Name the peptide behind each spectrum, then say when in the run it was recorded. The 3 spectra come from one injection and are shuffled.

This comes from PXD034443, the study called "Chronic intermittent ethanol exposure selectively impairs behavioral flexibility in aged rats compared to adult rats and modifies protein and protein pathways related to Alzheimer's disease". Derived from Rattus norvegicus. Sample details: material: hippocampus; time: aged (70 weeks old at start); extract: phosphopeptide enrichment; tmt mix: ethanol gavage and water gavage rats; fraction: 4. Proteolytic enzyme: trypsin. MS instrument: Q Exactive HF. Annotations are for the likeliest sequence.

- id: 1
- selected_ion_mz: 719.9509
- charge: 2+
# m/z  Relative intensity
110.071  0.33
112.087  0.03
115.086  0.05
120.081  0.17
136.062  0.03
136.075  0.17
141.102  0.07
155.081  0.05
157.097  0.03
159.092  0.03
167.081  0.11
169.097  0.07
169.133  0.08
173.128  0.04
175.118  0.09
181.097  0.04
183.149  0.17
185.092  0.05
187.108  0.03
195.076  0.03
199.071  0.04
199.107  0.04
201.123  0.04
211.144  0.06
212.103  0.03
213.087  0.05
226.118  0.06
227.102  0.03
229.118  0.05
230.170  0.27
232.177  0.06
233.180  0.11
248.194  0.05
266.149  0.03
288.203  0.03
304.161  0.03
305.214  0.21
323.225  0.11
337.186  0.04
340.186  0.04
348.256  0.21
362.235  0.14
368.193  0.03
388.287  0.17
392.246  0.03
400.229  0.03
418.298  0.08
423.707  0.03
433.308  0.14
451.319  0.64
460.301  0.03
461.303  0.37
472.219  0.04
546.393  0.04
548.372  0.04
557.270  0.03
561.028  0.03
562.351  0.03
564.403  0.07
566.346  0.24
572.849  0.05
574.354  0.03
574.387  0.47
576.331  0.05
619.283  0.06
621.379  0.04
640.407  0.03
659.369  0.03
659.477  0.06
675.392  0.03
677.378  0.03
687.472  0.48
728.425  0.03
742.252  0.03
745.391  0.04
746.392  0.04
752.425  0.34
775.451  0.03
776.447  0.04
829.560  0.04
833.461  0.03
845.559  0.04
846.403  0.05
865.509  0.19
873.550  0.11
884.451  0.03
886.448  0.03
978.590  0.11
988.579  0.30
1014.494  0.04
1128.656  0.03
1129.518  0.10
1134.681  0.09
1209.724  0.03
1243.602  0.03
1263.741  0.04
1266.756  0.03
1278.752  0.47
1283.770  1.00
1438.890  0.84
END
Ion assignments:
mz,ion
451.32,y1
566.35,y2
752.43,y3
865.51,y4
978.59,y5
362.24,b1
461.30,b2
574.39,b3
687.47,b4
873.55,b5
988.58,b6
433.31,a2
546.39,a3
659.48,a4
845.56,a5
1438.89,p
159.09,immonium W
305.21,whole tag
Peptide matches:
1) [+304.2071]-GVLLWDK[+304.2071], probability 99%
RT (min): 97.4

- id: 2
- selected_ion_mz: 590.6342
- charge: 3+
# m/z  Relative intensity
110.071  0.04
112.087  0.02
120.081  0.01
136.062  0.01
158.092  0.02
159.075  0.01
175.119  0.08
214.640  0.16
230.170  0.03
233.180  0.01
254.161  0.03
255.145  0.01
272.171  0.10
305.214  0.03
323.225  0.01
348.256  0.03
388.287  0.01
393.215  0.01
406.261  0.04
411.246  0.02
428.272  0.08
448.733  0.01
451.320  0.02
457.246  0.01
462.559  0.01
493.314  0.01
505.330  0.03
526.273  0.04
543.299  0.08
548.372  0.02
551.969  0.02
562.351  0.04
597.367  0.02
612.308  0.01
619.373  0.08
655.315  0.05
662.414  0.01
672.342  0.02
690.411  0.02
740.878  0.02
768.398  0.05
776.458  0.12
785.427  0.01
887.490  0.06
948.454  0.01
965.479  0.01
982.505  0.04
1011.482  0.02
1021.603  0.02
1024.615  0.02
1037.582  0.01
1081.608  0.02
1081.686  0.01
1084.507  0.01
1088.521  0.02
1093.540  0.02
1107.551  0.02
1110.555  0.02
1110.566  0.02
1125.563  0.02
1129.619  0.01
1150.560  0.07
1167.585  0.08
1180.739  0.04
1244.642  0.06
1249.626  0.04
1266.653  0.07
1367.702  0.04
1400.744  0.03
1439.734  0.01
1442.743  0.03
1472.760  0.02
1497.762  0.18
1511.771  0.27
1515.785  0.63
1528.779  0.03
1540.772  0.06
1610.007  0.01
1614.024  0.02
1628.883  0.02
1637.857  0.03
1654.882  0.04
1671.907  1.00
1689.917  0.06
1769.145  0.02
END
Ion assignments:
mz,ion
175.12,y1
272.17,y2
428.27,y3
214.64,y3^2
543.30,y4
672.34,y5
785.43,y6
393.22,y6^2
457.25,y7^2
406.26,b1
505.33,b2
562.35,b3
619.37,b4
690.41,b5
158.09,y1-17
254.16,y2-18
255.15,y2-17
411.25,y3-17
526.27,y4-17
655.32,y5-17
768.40,y6-17
448.73,y7-17^2
982.51,y8-98
1110.57,y10-98
1167.59,y11-98
1266.65,y12-98
887.49,b7-98
1129.62,b9-98
1244.64,b10-98
1400.74,b11-98
662.41,a5
112.09,immonium R-17
305.21,whole tag
Peptide matches:
1) [+304.2071]-TVGGAS[+79.9663]QLEDRPR, probability 99%
RT (min): 53.2

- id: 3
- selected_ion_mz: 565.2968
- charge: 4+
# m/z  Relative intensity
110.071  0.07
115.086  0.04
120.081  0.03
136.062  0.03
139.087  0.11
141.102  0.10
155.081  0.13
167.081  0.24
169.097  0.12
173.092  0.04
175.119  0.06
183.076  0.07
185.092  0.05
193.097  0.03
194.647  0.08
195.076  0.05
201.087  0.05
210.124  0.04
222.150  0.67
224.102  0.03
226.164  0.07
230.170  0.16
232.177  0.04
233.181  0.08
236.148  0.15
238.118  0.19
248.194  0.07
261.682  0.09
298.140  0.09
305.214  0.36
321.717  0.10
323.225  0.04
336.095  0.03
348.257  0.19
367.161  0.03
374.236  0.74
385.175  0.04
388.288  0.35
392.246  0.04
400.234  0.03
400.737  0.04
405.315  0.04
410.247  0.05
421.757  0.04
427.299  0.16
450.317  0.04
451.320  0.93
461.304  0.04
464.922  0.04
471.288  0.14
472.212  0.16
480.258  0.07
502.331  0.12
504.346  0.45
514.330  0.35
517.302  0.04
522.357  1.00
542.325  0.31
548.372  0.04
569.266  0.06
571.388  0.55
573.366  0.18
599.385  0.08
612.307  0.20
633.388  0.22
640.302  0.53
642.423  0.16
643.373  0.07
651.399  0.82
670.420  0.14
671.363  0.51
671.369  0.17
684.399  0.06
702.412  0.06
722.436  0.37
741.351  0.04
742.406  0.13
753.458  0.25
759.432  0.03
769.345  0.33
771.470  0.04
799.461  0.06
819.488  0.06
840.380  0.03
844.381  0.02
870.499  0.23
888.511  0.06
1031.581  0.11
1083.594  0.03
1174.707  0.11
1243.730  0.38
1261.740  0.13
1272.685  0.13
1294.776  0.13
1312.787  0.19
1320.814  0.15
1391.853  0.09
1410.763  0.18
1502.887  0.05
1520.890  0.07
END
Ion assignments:
mz,ion
451.32,y1
226.16,y1^2
522.36,y2
261.68,y2^2
651.40,y3
722.44,y4
819.49,y5
410.25,y5^2
472.21,b1
569.27,b2
640.30,b3
769.35,b4
840.38,b5
1272.69,b6
504.35,y2-18
633.39,y3-18
888.51,y6-98
1320.81,y7-98
1391.85,y8-98
1520.89,y9-98
471.29,b2-98
542.33,b3-98
671.37,b4-98
742.41,b5-98
1174.71,b6-98
612.31,a3
741.35,a4
141.10,int(PA-28)
169.10,int(PA)
173.09,int(AE-28)
183.08,int(AE-18)
201.09,int(AE)
298.14,int(PAE)
336.10,int(S[+79.9663]PA)
305.21,whole tag
Peptide matches:
1) [+304.2071]-S[+79.9663]PAEAK[+304.2071]S[+79.9663]PAEAK[+304.2071], probability 99%
RT (min): 61.2